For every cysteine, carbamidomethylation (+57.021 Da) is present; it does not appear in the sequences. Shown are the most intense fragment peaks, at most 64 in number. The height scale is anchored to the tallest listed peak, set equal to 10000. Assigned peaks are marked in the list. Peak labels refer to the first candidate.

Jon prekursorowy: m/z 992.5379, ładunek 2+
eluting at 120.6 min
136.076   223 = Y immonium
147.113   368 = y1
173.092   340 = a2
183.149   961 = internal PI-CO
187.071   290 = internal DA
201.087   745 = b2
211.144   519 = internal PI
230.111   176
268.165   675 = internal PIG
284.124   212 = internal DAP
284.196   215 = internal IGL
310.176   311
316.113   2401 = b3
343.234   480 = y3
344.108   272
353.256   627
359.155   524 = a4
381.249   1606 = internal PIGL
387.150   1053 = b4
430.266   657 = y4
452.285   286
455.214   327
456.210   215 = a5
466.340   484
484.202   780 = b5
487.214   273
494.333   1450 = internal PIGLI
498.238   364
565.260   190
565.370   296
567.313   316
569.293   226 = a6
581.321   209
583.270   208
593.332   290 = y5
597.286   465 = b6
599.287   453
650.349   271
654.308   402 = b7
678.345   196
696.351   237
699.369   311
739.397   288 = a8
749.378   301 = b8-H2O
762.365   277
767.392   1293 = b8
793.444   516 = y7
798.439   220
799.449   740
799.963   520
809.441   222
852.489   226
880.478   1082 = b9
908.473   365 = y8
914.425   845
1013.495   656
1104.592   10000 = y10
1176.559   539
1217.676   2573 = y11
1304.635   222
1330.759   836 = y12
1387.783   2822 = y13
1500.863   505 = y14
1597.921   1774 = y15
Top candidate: AEDAPIGLIPVDSLYSPVK
Probability: 99%
Mods: none; Molecular formula: C91H146N20O29; Precursor error: +2.4 ppm; Matched intensity: 78%; Cleavages seen: 14 of 18; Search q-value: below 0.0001; Precursor neutral mass: 1983.061 Da; Residues whose order the peaks leave open: A1-E2, P10-V11, S13-L14, P17-V18

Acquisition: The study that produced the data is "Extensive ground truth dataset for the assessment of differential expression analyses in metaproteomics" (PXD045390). The protease here was trypsin. Tandem mass spectra were obtained on Orbitrap Exploris 480 by means of HCD fragmentation.